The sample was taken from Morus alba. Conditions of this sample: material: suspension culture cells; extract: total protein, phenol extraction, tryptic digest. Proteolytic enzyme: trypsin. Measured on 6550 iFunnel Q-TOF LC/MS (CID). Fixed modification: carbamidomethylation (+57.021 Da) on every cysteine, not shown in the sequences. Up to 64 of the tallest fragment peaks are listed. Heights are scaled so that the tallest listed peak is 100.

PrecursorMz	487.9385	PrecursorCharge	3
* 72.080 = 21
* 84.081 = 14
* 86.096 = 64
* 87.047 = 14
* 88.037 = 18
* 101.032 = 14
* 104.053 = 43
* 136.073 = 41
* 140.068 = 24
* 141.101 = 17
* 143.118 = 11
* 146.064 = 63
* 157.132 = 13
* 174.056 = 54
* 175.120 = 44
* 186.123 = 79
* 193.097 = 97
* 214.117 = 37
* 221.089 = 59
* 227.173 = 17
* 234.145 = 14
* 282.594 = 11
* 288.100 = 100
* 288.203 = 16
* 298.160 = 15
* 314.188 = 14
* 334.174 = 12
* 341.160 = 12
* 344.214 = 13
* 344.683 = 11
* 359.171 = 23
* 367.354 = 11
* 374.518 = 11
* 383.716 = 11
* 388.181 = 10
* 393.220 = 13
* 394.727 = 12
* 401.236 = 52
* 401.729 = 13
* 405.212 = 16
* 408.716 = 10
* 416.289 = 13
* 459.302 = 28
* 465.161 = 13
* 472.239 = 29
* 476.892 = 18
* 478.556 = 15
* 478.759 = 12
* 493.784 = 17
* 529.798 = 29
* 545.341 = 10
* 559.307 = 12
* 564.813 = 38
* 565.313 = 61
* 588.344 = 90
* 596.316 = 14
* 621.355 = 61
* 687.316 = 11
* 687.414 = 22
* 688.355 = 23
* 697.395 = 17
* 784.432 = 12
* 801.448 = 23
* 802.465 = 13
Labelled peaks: 234.145 y2 +SK; 688.355 y6; 344.683 y6++; 493.784 y9++ +LGK; 564.813 y11++ +AA; 621.355 y12++ +L; 221.089 b2 +GY; 334.174 b3 +L; 405.212 b4 +A; 193.097 a2; 84.081 imm K-NH3; 86.096 imm L/I; 136.073 imm Y
Best match: GYLAALGKPIDESK (good, 90%)
Mods: none
Backbone bonds with an ion: 6 of 13
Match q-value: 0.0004